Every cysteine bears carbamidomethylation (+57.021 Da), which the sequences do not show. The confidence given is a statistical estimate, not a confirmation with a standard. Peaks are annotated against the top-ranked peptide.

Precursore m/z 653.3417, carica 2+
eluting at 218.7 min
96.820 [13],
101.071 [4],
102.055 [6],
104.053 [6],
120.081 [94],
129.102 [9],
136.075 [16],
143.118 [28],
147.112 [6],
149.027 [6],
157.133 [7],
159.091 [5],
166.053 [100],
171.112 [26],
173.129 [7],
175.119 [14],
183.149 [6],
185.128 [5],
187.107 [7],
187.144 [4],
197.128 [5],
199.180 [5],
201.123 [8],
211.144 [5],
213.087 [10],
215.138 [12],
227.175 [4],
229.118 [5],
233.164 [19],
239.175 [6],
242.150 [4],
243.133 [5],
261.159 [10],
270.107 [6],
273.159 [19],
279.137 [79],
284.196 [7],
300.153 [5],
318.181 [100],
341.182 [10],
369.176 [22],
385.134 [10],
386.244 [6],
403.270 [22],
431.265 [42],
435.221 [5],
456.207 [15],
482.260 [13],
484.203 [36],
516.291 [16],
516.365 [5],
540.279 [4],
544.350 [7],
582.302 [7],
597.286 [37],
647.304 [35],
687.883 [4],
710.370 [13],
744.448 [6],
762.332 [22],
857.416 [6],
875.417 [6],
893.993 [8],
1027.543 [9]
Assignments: 166.053 y_1; 318.181 b_3; 120.081 immonium F; 279.137 y_2; 431.265 b_4; 647.304 y_6; 143.118 a_2; 171.112 b_2; 762.332 y_7; 369.176 int. PDGV; 403.270 a_4; 233.164 int. LF-CO; 482.260 int. PDGVI; 215.138 y_2-CH4SO; 385.134 int. DPDG; 261.159 int. LF; 213.087 int. DP; 1027.543 b_10; 201.123 int. ID-CO; 544.350 b_5; 102.055 y_1-CH4SO; 104.053 immonium M; 875.417 y_8; 270.107 int. PDG; 199.180 int. II-CO; 229.118 int. ID; 227.175 int. II
Potential peptides:
- GLFIIDPDGVIM(ox) [very high]
Chemical formula: C60H96N12O18S
Mass error: +0.2 ppm
Share of listed intensity explained: 67%
Bonds covered: 7 of 11
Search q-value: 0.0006
Specificity: one end was not made by the enzyme
Order not shown by the fragments: G1-L2, P7-V10

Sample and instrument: Digestion was done with trypsin. The instrument was Q Exactive, and the fragmentation method was HCD.